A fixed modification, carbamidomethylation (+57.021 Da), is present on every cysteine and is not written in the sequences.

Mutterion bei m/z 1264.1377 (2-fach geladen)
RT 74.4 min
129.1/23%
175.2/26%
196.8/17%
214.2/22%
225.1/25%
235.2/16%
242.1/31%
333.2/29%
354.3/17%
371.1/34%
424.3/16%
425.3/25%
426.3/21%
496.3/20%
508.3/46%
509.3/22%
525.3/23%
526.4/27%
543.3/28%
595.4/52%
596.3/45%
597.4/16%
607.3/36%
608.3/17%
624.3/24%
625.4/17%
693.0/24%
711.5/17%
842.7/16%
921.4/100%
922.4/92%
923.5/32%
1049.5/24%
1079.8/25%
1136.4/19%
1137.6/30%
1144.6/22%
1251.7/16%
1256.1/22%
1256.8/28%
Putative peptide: QLEATVSDYGLTLSKPNDYVTGR
ID confidence: 99%
Modifications: none | Molecular formula: C110H175N29O39 | Mass error: +0.3 ppm | Explained intensity: 49% | Protein: Putative virion structural protein 2 (SPN3US_0048, G5DEE1) | Neutral mass: 2526.261 Da
Fragment assignments: 921.4: y8; 595.4: y5; 371.1: b3; 242.1: b2; 333.2: y3; 543.3: b5; 526.4: b5-NH3; 175.2: y1; 225.1: b2-NH3; 425.3: b4-NH3; 1049.5: y9; 624.3: b6-H2O; 525.3: b5-H2O; 214.2: a2 or y2-H2O; 1136.4: y10; 354.3: b3-NH3; 711.5: b7-H2O; 842.7: y15(2+); 424.3: b4-H2O

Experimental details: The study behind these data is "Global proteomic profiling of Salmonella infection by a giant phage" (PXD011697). Sample from Salmonella phage SPN3US. The sample: material: cells; medium: M9CA medium with glucose. Proteins were proteolysed with trypsin. Instrument for these spectra: Orbitrap Fusion Lumos. Low-resolution MS/MS; allow 0.5 m/z on fragment masses.